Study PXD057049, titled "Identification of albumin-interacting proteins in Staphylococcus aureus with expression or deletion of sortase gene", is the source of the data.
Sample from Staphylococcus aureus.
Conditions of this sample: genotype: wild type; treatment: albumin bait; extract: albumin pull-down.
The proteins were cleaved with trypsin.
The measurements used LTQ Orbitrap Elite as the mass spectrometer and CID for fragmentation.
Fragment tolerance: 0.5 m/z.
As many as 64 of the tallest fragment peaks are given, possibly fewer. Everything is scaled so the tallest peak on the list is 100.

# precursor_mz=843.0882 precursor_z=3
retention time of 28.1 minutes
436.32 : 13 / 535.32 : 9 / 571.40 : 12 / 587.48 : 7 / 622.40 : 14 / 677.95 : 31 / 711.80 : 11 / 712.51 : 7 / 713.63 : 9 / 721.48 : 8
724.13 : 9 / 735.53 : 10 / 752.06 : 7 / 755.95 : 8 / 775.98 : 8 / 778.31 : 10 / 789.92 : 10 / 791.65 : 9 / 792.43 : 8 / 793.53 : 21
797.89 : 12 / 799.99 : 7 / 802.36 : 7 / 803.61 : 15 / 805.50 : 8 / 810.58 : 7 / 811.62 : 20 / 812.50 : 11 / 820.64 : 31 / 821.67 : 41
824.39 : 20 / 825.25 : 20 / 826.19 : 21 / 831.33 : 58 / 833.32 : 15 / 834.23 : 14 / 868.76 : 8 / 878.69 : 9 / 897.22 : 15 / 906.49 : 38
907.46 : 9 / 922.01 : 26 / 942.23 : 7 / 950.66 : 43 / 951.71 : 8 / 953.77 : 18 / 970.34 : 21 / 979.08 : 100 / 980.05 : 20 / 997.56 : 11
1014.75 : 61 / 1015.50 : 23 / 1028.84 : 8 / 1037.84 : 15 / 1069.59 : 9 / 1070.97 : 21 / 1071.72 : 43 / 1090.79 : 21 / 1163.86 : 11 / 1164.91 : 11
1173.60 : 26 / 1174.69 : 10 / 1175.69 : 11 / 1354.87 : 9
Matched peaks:
| m/z | ion |
|---|---|
| 436.32 | y4 |
| 535.32 | y5 |
| 571.40 | b6 |
| 587.48 | b12^2+ |
| 622.40 | y6 |
| 677.95 | y14^2+ |
| 713.63 | y15^2+ |
| 735.53 | y7 |
| 791.65 | y16^2+ |
| 802.36 | b16-H2O^2+ |
| 805.50 | y25^3+ |
| 811.62 | b16^2+ |
| 868.76 | b18^2+ |
| 878.69 | y17^2+ |
| 897.22 | b19^2+ |
| 906.49 | y10 |
| 907.46 | y10 isotope |
| 922.01 | y18^2+ |
| 950.66 | y19^2+ |
| 953.77 | b20^2+ |
| 979.08 | y20^2+ |
| 1014.75 | y21^2+ |
| 1069.59 | y11 |
| 1070.97 | y22^2+ |
| 1173.60 | b12 |
| 1174.69 | b12 isotope |
Proposed sequence: ISSVLAGGSC(+71.04)RAPSTYGGGLSVSSSR
Reliability: strong
Next best: none
Chemical formula: C104H175N33O38S | Calculated monoisotopic mass: 2526.2496 Da | Intensity explained: 47% | Backbone bonds with an ion: 17 of 25 | Protein match: Keratin, type I cytoskeletal 14 (KRT14, P02533) | Location: 31-56 | Organism: Homo sapiens | Order taken from the database: S2-V4, P13-T15, S23-R26